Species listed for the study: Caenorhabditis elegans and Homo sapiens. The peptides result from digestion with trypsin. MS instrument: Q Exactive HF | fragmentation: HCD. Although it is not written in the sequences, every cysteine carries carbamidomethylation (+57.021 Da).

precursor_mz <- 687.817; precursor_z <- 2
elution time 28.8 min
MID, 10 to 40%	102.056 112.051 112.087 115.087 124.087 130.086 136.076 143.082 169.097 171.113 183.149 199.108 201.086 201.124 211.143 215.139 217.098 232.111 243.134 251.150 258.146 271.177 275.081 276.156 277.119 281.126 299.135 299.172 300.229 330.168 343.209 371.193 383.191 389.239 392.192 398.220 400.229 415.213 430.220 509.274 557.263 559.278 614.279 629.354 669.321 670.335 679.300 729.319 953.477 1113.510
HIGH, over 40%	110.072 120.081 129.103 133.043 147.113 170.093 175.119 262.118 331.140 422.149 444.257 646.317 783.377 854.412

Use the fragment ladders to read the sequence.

The 2+ precursor at m/z 687.817 corresponds to a neutral mass of 1373.619 Da.

From the C-terminus, the y series, with water plus one proton (19.018) as its origin:
y1 175.119: +156.101 = R
y3 343.209: +168.090 = maybe A + P; order not shown
y4 444.257: +101.048 = T
y5 559.278: +115.021 = D
y6 646.317: +87.039 = S
y7 783.377: +137.060 = H
y8 854.412: +71.035 = A
y9 953.477: +99.065 = V
y10 1113.510: +160.033 = C(+57.02)
Going from the last y ion to the whole peptide (MH+): 261.12 = maybe F + N; order not shown

In the b series, reading runs from the N-terminus and begins at a proton (1.007):
b2 262.118: +261.111 = maybe F + N; order not shown
b3 422.149: +160.031 = C(+57.02)
b? 729.319: +307.170 = an unresolved gap

Reading, N- to C-terminus: [261.111]CVAHSDT[168.090]R (unresolved stretches are given as masses).

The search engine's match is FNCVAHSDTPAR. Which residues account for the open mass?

- FN: calculated 261.111, observed 261.111
- PA: calculated 168.090, observed 168.090
Total: 1373.615 Da calculated, 1373.619 Da from the precursor.

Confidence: confident
Peak assignments: 854.412 (y8), 444.257 (y4), 175.119 (y1), 120.081 (imm F), 783.377 (y7), 646.317 (y6), 422.149 (b3), 133.043 (imm C(cam)), 110.072 (imm H), 262.118 (b2), 557.263 (y10²⁺), 392.192 (y7²⁺), 614.279 (y11²⁺), 953.477 (y9), 343.209 (y3), 171.113 (internal-VA), 1113.510 (y10), 559.278 (y5), 199.108 (internal-TP), 275.081 (internal-NC), 679.300 (parent-NH3²⁺), 169.097 (internal-PA), 729.319 (b6), 383.191 (y7-H2O²⁺), 112.087 (imm R-NH3)